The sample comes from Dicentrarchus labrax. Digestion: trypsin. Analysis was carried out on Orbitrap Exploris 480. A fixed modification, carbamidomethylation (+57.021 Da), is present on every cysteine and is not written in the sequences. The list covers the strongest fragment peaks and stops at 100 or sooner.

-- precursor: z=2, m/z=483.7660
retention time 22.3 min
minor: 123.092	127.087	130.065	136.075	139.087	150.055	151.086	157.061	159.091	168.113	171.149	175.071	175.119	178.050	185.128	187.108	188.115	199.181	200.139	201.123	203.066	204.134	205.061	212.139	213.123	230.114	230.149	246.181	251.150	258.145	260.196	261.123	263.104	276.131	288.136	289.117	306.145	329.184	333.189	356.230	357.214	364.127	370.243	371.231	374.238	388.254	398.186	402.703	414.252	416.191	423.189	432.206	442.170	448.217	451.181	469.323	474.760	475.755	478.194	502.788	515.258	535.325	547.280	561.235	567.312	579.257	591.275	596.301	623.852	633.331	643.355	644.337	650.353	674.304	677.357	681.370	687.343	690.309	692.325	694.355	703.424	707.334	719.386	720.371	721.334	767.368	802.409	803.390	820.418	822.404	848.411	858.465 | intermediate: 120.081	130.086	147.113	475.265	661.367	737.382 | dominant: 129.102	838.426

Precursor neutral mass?
965.517 Da = 2 × (m/z − 1.00728).

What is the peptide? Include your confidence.
KTSDFQLK [almost certain, 99%]

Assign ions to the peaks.
120.081 [immonium F], 129.102 [y1-H2O], 130.086 [y1-NH3], 147.113 [y1], 212.139 [b2-H2O], 213.123 [b2-NH3], 230.149 [b2], 260.196 [y2], 370.243 [y3-H2O], 371.231 [y3-NH3], 388.254 [y3], 432.206 [b4], 451.181 [internal-TSDF], 474.760 [parent-H2O 2+], 478.194 [internal-SDFQ], 535.325 [y4], 650.353 [y5], 690.309 [b6-NH3], 707.334 [b6], 737.382 [y6], 802.409 [b7-H2O], 803.390 [b7-NH3], 820.418 [b7], 838.426 [y7]

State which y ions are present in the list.
y1, y2, y3, y4, y5, y6 and y7.

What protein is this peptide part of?
B30.2/SPRY domain-containing protein (si:ch211-14a17.10, A0A8P4GA14), residues 346 to 353.